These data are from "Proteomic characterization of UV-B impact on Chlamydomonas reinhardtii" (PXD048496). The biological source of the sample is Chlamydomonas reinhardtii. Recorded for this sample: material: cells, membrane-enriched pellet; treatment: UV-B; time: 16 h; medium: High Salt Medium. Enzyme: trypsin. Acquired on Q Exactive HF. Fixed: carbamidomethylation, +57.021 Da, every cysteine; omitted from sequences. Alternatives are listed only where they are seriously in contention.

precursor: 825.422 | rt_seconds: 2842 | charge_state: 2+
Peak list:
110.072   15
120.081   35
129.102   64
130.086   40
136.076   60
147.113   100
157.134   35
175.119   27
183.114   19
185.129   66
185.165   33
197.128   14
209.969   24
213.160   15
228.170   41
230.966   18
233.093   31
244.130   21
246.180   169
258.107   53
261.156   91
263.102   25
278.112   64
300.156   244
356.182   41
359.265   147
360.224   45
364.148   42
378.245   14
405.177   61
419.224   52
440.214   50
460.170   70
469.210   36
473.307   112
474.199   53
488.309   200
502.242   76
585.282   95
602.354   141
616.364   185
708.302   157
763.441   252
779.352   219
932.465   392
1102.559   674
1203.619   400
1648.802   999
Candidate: LADFTGLSNEELVNK
Probability: 0.99
Competing matches: none in contention
Modified residues: none; Monoisotopic mass: 1648.8308 Da; Bonds covered: 10 of 14; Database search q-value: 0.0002; Protein: Uncharacterized protein (CHLRE_06g259850v5, A8HXM1); Position in protein: 35-49; Order taken from the database: L1-A2, G6-L7, S8-E10
What each peak is: y1 = 147.113; y2 = 261.156; y3 = 360.224; y4 = 473.307; y5 = 602.354; y8 = 932.465; y10 = 1102.559; y11 = 1203.619; b2 = 185.129; b3 = 300.156; y1-18 = 129.102; y1-17 = 130.086; y2-17 = 244.130; a2 = 157.134; internal LV-28 = 185.165; internal LV = 213.160; internal DF = 263.102; internal DFT = 364.148; internal SNEE = 460.170; Imm-F = 120.081